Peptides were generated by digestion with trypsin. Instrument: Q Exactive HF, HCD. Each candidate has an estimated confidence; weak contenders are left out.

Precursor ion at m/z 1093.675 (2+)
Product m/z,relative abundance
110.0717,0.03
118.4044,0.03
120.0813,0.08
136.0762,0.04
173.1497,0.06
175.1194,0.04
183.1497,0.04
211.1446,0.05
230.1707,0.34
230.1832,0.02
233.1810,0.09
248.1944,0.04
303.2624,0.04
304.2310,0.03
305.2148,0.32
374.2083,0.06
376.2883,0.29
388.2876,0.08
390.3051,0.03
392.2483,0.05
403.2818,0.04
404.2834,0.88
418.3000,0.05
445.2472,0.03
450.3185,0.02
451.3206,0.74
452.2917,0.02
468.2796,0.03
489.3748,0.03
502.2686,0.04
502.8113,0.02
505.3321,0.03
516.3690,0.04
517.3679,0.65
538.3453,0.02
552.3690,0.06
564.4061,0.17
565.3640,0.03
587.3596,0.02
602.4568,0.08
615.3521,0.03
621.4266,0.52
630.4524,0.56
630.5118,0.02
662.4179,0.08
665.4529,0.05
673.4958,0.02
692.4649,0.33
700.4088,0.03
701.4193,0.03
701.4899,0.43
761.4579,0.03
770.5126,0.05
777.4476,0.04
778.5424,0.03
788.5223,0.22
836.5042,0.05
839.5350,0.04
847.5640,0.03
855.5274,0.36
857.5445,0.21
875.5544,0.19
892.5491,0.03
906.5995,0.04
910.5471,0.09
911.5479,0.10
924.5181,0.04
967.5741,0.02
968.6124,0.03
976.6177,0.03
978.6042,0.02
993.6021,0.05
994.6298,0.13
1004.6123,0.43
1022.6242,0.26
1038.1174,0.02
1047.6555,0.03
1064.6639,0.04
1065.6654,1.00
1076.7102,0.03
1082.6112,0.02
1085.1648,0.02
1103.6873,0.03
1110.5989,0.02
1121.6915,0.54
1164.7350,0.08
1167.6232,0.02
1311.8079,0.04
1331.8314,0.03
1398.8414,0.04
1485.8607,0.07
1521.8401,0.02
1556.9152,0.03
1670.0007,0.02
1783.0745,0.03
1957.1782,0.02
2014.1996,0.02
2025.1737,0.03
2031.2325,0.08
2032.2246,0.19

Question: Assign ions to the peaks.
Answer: immonium F = 120.0813 | immonium Y = 136.0762 | PI-CO internal = 183.1497 | PI internal = 211.1446 | whole tag = 305.2148 | PIY internal = 374.2083 | a1 = 376.2883 | b1 = 404.2834 | PIYA internal = 445.2472 | y1 = 451.3206 | a2 = 489.3748 | PIYAG internal = 502.2686 | b2 = 517.3679 | y2 = 564.4061 | a3 = 602.4568 | PIYAGL internal = 615.3521 | y3 = 621.4266 | b3 = 630.4524 | a4 = 673.4958 | y4 = 692.4649 | b4 = 701.4899 | b5-H2O = 770.5126 | b5 = 788.5223 | a6 = 847.5640 | y5 = 855.5274 | b6-H2O = 857.5445 | b6 = 875.5544 | y6 = 968.6124 | a7 = 994.6298 | b7-H2O = 1004.6123 | b7 = 1022.6242 | y7 = 1065.6654 | prec-NH3++ = 1085.1648 | b8-H2O = 1103.6873 | b8 = 1121.6915 | y8 = 1164.7350 | y9 = 1311.8079 | b10 = 1331.8314 | y10 = 1398.8414 | y11 = 1485.8607 | y12 = 1556.9152 | y13 = 1670.0007 | y14 = 1783.0745

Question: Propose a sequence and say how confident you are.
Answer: (tmtpro)-VLLASSFVPIYAGLK(tmtpro), secure